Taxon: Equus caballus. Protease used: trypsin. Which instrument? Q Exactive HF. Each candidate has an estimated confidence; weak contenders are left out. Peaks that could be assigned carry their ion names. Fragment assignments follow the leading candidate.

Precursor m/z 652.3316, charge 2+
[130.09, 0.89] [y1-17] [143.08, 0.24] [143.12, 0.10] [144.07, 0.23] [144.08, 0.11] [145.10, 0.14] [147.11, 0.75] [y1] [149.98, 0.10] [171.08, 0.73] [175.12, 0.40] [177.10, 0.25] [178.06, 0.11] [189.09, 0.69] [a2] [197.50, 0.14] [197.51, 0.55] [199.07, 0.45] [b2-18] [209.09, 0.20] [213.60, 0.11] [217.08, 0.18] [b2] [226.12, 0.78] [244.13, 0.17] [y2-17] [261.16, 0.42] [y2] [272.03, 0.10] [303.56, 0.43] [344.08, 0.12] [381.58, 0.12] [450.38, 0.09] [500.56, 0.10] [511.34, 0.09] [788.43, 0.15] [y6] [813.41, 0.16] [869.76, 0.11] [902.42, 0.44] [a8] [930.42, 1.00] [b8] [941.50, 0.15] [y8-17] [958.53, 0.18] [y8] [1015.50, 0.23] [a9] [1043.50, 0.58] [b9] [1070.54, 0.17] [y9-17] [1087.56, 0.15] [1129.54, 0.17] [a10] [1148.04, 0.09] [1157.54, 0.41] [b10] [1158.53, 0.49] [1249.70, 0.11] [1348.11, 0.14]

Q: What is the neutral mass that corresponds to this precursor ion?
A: 1302.649 Da = 2 × (m/z − 1.00728).

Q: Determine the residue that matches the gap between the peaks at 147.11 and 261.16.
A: The match is asparagine (N): gap 114.05, residue mass 114.04.

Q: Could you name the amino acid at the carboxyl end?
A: That is lysine (K).

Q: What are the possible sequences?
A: {"DTEGLRQ[+0.9840]ELNK": "almost certain, 98%"}